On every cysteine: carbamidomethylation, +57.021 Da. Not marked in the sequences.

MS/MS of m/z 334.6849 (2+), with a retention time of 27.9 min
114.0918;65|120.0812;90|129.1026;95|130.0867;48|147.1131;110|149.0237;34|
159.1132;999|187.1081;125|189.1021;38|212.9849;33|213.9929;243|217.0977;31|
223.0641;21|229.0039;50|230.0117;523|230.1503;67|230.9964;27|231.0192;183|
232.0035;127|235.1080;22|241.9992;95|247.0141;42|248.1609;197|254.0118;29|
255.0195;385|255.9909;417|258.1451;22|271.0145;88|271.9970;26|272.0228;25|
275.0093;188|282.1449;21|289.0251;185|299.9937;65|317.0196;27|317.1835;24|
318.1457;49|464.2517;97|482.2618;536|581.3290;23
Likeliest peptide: SVFSTK [95%]
Elemental formula: C30H49N7O10
Monoisotopic mass: 667.3541 Da
Precursor mass error: +1.7 ppm
Residues whose order the peaks leave open: F3-S4
Ion assignments: 120.0812: immonium F, 129.1026: y1-H2O, 130.0867: y1-NH3, 147.1131: y1, 159.1132: a2, 187.1081: b2, 217.0977: internal-FS-H2O, 230.1503: y2-H2O, 235.1080: internal-FS, 248.1609: y2, 317.1835: y3-H2O, 464.2517: y4-H2O, 482.2618: y4, 581.3290: y5

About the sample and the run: Sample source (organism): Homo sapiens. The proteins underwent trypsin digestion. Frag. method: HCD.